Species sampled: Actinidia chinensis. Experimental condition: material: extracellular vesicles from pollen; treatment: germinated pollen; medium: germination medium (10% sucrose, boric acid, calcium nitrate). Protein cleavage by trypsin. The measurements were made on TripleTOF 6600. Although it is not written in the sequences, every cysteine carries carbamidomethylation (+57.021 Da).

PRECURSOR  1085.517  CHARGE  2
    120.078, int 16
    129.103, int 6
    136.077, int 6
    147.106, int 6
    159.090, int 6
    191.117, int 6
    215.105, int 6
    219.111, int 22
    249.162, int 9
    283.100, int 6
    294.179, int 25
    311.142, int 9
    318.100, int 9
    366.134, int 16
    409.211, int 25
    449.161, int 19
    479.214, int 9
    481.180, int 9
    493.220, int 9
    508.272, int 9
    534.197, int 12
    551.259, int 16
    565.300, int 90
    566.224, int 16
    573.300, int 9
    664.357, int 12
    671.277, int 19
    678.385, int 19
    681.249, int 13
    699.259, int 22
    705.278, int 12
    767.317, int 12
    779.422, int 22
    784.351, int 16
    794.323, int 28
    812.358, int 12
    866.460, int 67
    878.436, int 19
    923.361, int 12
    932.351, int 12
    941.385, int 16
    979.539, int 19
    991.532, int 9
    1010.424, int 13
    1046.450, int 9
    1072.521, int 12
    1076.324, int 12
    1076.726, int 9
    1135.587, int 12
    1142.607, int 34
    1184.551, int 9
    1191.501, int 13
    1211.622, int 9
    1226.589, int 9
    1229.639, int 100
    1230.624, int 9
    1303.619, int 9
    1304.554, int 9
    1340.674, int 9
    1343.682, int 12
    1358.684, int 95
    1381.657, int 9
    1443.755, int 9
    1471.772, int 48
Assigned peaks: 1229.64 [y11], 1358.68 [y12], 565.30 [y5], 866.46 [y8], 1471.77 [y13], 1142.61 [y10], 794.32 [b7-H2O], 294.18 [y2], 409.21 [y3], 779.42 [y7], 699.26 [b6], 219.11 [b2], 449.16 [b4], 678.39 [y6], 979.54 [y9], 784.35 [a7], 120.08 [imm. F], 941.39 [b8], 681.25 [b6-H2O], 1010.42 [b9-H2O], 1191.50 [b10], 812.36 [b7], 923.36 [b8-H2O], 479.21 [internal-DSYL], 508.27 [y4], 1211.62 [y11-H2O], 1304.55 [b11], 1340.67 [y12-H2O], 129.10 [y1-H2O], 136.08 [imm. Y], 191.12 [a2]
Best hit: FADDSYLESYISTIGVDFK
Probability correct: 0.99
Lower-ranked matches: n/a
Elemental formula: C100H144N20O34 | Theoretical neutral mass: 2169.0154 Da | Observed mass: 2169.019 Da